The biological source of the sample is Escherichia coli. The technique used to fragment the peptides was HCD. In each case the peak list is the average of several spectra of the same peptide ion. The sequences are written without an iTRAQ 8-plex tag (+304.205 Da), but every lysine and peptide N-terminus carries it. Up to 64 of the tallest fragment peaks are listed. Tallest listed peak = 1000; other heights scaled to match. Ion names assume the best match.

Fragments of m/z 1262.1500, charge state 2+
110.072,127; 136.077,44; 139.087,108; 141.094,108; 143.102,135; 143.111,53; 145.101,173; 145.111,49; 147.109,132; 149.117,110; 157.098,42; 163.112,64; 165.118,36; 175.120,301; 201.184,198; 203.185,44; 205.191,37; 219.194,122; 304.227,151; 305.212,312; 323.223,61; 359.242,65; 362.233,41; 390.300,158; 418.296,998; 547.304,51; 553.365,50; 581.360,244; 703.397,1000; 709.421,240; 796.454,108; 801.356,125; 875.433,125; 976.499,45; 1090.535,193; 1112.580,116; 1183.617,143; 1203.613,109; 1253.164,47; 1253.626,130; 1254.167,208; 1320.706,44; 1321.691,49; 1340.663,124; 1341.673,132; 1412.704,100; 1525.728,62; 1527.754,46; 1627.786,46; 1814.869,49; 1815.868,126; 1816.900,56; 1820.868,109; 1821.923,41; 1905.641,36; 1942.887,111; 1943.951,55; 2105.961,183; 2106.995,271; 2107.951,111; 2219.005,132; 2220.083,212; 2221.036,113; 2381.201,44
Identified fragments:
110.072  imm. H
136.077  imm. Y
157.098  GV internal
175.120  y1
305.212  intact tag
359.242  y3
390.300  a1
418.296  b1
547.304  y5
553.365  a2
581.360  b2
703.397  y7
709.421  b3
796.454  b4
875.433  y9
976.499  y10
1090.535  y11
1112.580  b7
1183.617  b8
1203.613  y12
1253.164  precursor-H2O^2
1253.626  precursor-NH3^2
1320.706  b9
1321.691  b9 M+1
1340.663  y13
1341.673  y13 M+1
1525.728  y15
1814.869  y18
1820.868  b14
1942.887  y19
2105.961  y20
2106.995  y20 M+1
2219.005  b19-NH3
Likeliest peptide: IYQSTTNAHINTGDGVGMAIR
Certainty: confident
Next best: none close
Modifications: only the fixed ones
Formula: C100[13C]7H175N32[15N]O35S
Protein: Succinate dehydrogenase flavoprotein subunit (sdhA, P0AC41)
Residues: 208-228
Species: Escherichia coli